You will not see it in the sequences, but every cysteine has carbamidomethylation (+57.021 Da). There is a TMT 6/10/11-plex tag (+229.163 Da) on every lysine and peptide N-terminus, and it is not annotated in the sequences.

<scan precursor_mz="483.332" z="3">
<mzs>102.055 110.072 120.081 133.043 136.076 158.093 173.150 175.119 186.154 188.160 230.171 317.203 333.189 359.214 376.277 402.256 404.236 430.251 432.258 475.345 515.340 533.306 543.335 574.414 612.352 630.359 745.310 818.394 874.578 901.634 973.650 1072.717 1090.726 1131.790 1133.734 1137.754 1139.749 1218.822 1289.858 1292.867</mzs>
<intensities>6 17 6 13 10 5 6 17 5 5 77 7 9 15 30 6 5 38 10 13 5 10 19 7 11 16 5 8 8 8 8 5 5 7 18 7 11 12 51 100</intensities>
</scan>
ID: SSLKVVK [80%]; else SSIKVVK [10%]
Leucine and isoleucine cannot be told apart here.
Precursor neutral mass: 1446.974 Da
Peak annotations, assuming the first: 376.277 y1, 475.345 y2, 574.414 y3, 1131.790 y6, 317.203 b1, 404.236 b2, 874.578 b4, 973.650 b5, 1072.717 b6, 230.171 intact tag

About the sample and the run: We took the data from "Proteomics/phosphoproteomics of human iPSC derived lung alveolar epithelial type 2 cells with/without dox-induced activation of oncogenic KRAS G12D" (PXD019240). The sample material stems from Homo sapiens. Sample details: strain: iPSC line with NKX2-1 GFP and SFTPC tdTomato reporters; material: iPSC-derived alveolar epithelial type 2 cells; genotype: doxycycline-inducible KRAS G12D in AAVS1; extract: whole proteome; tmt mix: doxycycline vs vehicle. The proteins were cleaved with trypsin. The instrument in this experiment was Q Exactive HF-X. The peak lists were processed by MaxQuant, which moves fragments of known charge to their 1+ m/z.